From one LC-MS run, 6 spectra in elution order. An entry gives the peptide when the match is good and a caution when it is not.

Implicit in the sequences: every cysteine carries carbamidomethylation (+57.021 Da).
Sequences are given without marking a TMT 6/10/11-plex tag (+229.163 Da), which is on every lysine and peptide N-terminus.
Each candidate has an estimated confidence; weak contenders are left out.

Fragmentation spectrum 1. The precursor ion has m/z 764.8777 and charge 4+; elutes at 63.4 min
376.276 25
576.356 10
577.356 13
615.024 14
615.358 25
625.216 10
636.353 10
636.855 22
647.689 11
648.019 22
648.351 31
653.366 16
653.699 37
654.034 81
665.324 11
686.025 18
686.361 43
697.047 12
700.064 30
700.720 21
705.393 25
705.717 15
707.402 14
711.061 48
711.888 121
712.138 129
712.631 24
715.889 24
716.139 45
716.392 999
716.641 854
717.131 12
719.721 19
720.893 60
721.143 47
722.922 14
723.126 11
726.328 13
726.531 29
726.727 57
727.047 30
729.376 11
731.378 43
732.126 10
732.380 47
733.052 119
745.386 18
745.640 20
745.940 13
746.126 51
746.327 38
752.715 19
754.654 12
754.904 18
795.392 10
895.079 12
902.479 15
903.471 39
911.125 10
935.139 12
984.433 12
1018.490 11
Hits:
1. SLGEDNKS(ph)VKDDES(ph)EAEK (confidence 85%)
Matched peaks: y1 376.276, y3 576.356, b8-H3PO4²⁺ 636.353, b12³⁺ 686.025, b12³⁺ iso1 686.361, y4 705.393, b5 731.378, y6-H3PO4 903.471, y7-H3PO4 1018.490

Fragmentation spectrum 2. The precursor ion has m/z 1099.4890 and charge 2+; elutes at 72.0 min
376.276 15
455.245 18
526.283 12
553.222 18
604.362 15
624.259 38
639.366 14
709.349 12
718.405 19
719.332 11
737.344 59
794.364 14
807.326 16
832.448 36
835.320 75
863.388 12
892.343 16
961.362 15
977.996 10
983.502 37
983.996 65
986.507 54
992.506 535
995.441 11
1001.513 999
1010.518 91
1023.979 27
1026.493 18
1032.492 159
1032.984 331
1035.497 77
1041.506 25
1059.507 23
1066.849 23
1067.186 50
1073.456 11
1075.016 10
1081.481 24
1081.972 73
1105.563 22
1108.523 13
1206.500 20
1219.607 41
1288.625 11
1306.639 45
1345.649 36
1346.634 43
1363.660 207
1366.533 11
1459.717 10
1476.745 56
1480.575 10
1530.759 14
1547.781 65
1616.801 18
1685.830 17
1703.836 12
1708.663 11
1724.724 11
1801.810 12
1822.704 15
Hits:
1. S(ph)SS(ph)AIGSNLCNNNNK (confidence 70%)
2. S(ph)S(ph)SAIGSNLCNNNNK (confidence 25%)
The peaks do not settle the modification site.
Matched peaks for the first candidate: y1 376.276, b3-H3PO4 553.222, y3 604.362, b4-H3PO4 624.259, y4 718.405, b5-H3PO4 737.344, b6-H3PO4 794.364, a5 807.326, y5 832.448, b5 835.320, b6 892.343, b7-H2O 961.362, b8-H3PO4 995.441, y7 1105.563, b9-H3PO4 1108.523, b9 1206.500, y8 1219.607, y9-H2O 1288.625, y9 1306.639, y10-H2O 1345.649, y10-NH3 1346.634, y10 1363.660, b10 1366.533, y11-NH3 1459.717, y11 1476.745, b11 1480.575, y12-NH3 1530.759, y12 1547.781, y13-H3PO4 1616.801, y14-H3PO4 1703.836, b13 1708.663, b14-H3PO4 1724.724, y14 1801.810, b14 1822.704

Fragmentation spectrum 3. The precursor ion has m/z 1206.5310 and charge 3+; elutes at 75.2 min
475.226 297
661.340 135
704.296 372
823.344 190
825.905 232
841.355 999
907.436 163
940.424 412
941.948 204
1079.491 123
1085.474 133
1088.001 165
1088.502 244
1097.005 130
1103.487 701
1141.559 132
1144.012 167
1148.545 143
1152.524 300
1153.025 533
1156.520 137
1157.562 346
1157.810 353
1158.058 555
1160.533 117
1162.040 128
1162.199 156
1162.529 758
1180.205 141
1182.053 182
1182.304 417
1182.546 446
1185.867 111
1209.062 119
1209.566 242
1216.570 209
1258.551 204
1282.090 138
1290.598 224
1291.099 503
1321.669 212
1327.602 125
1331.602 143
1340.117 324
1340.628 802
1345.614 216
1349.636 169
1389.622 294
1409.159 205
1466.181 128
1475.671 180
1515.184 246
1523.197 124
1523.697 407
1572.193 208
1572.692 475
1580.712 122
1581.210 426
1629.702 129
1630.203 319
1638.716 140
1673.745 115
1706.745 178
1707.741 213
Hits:
1. RNSLTNNYENTNYS(ph)YEEIYVHNDDNAR (confidence 90%)
Matched peaks: y4 475.226, b9²⁺ 661.340, y6 704.296, y7-H2O 823.344, b12²⁺ 825.905, y7 841.355, b13²⁺ 907.436, y8 940.424, b14-H3PO4²⁺ 941.948, y9-H2O 1085.474, b16-H3PO4²⁺ 1088.001, b16-H3PO4²⁺ iso1 1088.502, y9 1103.487, b17-H3PO4²⁺ 1152.524, b17-H3PO4²⁺ iso1 1153.025, b18-H3PO4²⁺ 1209.062, b18-H3PO4²⁺ iso1 1209.566, y10 1216.570, b19-H3PO4²⁺ 1290.598, b19-H3PO4²⁺ iso1 1291.099, b9 1321.669, y11-H2O 1327.602, y11 1345.614, b23-H3PO4²⁺ 1523.197, b23-H3PO4²⁺ iso1 1523.697, b23²⁺ 1572.193, b23²⁺ iso1 1572.692, b24-H3PO4²⁺ 1580.712, b24-H3PO4²⁺ iso1 1581.210, b24²⁺ 1629.702, b24²⁺ iso1 1630.203, y14-H3PO4 1706.745, y14-H3PO4 iso1 1707.741

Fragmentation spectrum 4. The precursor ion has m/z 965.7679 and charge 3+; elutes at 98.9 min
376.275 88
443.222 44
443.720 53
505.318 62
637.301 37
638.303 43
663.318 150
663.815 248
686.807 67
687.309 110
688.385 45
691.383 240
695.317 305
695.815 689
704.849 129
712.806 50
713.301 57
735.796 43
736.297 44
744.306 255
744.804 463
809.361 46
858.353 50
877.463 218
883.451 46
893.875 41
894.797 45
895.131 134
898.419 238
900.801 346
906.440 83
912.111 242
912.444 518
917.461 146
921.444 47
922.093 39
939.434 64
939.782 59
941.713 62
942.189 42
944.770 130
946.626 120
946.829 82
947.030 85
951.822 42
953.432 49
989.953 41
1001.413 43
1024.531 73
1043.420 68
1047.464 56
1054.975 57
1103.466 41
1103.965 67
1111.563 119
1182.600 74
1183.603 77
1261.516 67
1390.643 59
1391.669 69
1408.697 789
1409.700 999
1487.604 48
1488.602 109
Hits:
1. SNS(ph)RNDEM(ox)LDPEASFWGEEK (confidence 45%)
2. S(ph)NSRNDEM(ox)LDPEASFWGEEK (confidence 45%)
The peaks do not settle the modification site.
Matched peaks for the first candidate: y1 376.275, b6-H3PO4²⁺ 443.222, y2 505.318, y4 691.383, b10-H3PO4²⁺ 695.317, y10²⁺ 704.849, b10-NH3²⁺ 735.796, b10-NH3²⁺ iso1 736.297, b10²⁺ 744.306, y5 877.463, b15-NH3²⁺ 1001.413, y6 1024.531, y7 1111.563, y8 1182.600, y8 iso1 1183.603, y10-NH3 1391.669, y10 1408.697, y10 iso1 1409.700, b10 1487.604

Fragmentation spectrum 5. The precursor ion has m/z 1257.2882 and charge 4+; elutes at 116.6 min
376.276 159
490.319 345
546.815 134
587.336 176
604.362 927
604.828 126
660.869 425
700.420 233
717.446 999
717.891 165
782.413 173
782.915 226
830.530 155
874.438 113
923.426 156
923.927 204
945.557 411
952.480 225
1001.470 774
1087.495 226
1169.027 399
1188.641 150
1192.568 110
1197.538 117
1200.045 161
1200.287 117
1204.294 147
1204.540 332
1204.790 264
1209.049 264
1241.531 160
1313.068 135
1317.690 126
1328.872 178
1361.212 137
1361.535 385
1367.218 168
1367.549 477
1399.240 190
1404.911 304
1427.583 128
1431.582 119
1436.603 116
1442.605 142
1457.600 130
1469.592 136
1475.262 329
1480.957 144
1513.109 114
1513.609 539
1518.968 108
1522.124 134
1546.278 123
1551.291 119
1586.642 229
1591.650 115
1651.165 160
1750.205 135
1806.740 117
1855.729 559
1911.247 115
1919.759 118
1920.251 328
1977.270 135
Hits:
1. KNNNYDINES(ph)DGVGDYGDDECEEES(ph)EIENEDIINNK (confidence 90%)
Matched peaks: y1 376.276, y2 490.319, b5²⁺ 546.815, y3-NH3 587.336, y3 604.362, b7²⁺ 660.869, y4-NH3 700.420, y4 717.446, b8²⁺ 717.891, b9²⁺ 782.413, b9²⁺ iso1 782.915, y5 830.530, b11-H3PO4²⁺ 874.438, b11²⁺ 923.426, b11²⁺ iso1 923.927, y6 945.557, b13-H3PO4²⁺ 952.480, b13²⁺ 1001.470, b15²⁺ 1087.495, b16²⁺ 1169.027, y8 1188.641, b17²⁺ 1197.538, y9 1317.690, y23²⁺ 1513.109, b28-NH3²⁺ 1911.247, b28²⁺ 1919.759, b28²⁺ iso1 1920.251

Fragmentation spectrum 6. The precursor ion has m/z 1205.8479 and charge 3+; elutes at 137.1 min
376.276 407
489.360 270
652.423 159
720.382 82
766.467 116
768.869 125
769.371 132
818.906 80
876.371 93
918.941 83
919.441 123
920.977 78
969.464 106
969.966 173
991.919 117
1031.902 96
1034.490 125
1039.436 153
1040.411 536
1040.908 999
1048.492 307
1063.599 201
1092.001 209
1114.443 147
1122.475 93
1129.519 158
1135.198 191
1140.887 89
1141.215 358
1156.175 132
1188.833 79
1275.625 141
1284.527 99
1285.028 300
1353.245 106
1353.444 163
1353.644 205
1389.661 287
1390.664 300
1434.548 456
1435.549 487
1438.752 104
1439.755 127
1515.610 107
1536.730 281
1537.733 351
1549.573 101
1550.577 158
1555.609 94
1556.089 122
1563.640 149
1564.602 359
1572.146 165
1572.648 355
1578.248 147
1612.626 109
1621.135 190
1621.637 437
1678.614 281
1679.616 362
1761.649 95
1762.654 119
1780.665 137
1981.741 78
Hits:
1. ENNCEYT(ph)DVDETSNVFNNLS(ph)DNYIK (confidence 95%)
Matched peaks: y1 376.276, y2 489.360, y3 652.423, y4 766.467, y10²⁺ 768.869, y10²⁺ iso1 769.371, b5 876.371, y13²⁺ 918.941, y13²⁺ iso1 919.441, y14²⁺ 969.464, y14²⁺ iso1 969.966, b6 1039.436, y6 1048.492, y7-H3PO4 1063.599, b7-H3PO4 1122.475, y8 1275.625, y9 1389.661, y9 iso1 1390.664, b9 1434.548, b9 iso1 1435.549, y10-H3PO4 1438.752, y10-H3PO4 iso1 1439.755, y10 1536.730, y10 iso1 1537.733, b10 1549.573, b10 iso1 1550.577, y23-NH3²⁺ 1563.640, y23²⁺ 1572.146, y23²⁺ iso1 1572.648, b11 1678.614, b11 iso1 1679.616, b12-H2O 1761.649, b12-H2O iso1 1762.654

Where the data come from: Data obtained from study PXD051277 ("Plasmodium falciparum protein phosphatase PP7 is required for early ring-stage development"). The sample material stems from Plasmodium falciparum 3D7. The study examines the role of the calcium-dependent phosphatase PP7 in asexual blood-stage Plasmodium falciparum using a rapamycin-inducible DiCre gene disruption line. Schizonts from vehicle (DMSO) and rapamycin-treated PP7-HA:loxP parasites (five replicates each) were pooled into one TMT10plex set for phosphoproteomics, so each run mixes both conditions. Protease: trypsin. Spectra from Orbitrap Eclipse, fragmentation method CID.